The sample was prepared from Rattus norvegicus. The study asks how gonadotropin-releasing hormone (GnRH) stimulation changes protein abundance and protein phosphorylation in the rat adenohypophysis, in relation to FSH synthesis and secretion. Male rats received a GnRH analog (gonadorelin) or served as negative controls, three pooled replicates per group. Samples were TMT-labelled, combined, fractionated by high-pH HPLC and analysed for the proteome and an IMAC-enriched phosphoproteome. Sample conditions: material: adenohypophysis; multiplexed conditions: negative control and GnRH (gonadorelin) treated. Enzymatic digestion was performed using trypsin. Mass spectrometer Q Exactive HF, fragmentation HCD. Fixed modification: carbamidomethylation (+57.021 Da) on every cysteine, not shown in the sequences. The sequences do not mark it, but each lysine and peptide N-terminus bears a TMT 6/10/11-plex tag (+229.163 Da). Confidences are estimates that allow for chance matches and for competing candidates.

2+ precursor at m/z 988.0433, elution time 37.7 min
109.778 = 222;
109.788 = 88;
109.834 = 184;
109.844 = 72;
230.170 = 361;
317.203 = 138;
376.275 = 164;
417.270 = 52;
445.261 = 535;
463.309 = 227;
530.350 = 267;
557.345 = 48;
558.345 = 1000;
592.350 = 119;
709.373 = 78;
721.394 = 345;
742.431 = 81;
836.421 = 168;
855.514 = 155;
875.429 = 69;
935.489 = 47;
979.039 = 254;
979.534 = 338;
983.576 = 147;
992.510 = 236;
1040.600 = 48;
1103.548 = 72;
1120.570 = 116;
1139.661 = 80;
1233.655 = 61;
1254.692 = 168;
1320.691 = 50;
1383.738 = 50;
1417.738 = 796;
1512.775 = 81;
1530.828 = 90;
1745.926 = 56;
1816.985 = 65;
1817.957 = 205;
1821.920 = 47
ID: SQLPSLQGVDEESK - almost certain, 99%
Modified residues: only the fixed ones
Chemical formula: C79[13C]8H145N19[15N]2O30
Theoretical neutral mass: 1974.0675 Da
Error: +2.3 ppm
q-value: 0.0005
Protein match: Prolactin (Prl, P01237)
Protein positions: 178-191
Protein's organism: Rattus norvegicus
Stretches of unproven order: none
Labelled peaks:
109.778 = 222 "none";
109.788 = 88 "none";
109.834 = 184 "none";
109.844 = 72 "none";
230.170 = 361 "intact tag";
317.203 = 138 "b1+";
376.275 = 164 "y1+";
417.270 = 52 "a2+";
445.261 = 535 "b2+";
463.309 = 227 "y2+";
530.350 = 267 "a3+";
557.345 = 48 "none";
558.345 = 1000 "b3+";
592.350 = 119 "y3+";
709.373 = 78 "y11++";
721.394 = 345 "y4+";
742.431 = 81 "b5+";
836.421 = 168 "y5+";
855.514 = 155 "b6+";
875.429 = 69 "none";
935.489 = 47 "y6+";
979.039 = 254 "precursor-H2O++";
979.534 = 338 "precursor-NH3++";
983.576 = 147 "b7+";
992.510 = 236 "y7+";
1040.600 = 48 "b8+";
1103.548 = 72 "y8-NH3+";
1120.570 = 116 "y8+";
1139.661 = 80 "b9+";
1233.655 = 61 "y9+";
1254.692 = 168 "b10+";
1320.691 = 50 "y10+";
1383.738 = 50 "b11+";
1417.738 = 796 "y11+";
1512.775 = 81 "b12+";
1530.828 = 90 "y12+";
1745.926 = 56 "none";
1816.985 = 65 "none";
1817.957 = 205 "none";
1821.920 = 47 "none"